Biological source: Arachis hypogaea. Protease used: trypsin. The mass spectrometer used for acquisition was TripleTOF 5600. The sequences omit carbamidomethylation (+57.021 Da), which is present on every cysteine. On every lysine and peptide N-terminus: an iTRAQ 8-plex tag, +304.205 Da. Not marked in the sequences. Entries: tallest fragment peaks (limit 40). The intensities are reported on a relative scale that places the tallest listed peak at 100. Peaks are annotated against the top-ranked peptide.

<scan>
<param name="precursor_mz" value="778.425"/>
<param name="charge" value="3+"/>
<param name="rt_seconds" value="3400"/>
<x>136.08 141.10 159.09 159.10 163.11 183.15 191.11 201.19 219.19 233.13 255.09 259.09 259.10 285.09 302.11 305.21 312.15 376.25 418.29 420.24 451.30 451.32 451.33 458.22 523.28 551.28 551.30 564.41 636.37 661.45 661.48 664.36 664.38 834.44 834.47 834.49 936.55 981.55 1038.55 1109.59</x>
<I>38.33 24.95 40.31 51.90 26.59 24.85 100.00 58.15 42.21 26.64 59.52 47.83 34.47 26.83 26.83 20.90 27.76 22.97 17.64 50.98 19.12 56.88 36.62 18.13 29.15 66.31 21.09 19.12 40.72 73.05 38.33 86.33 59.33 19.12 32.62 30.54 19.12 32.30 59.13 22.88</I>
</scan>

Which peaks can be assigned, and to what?
159.09 -> Imm-W | 305.21 -> tag ion | 420.24 -> b1 | 451.32 -> y1 | 523.28 -> a2 | 551.28 -> b2 | 564.41 -> y2 | 636.37 -> a3 | 661.45 -> y3 | 664.36 -> b3 | 834.47 -> b5 | 981.55 -> b6 | 1038.55 -> b7 | 1109.59 -> b8

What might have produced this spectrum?
DMIIGFGAWDFDPLK
Confidence: 0.99
Other possibilities: none found

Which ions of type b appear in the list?
b1, b2, b3, b5, b6, b7 and b8.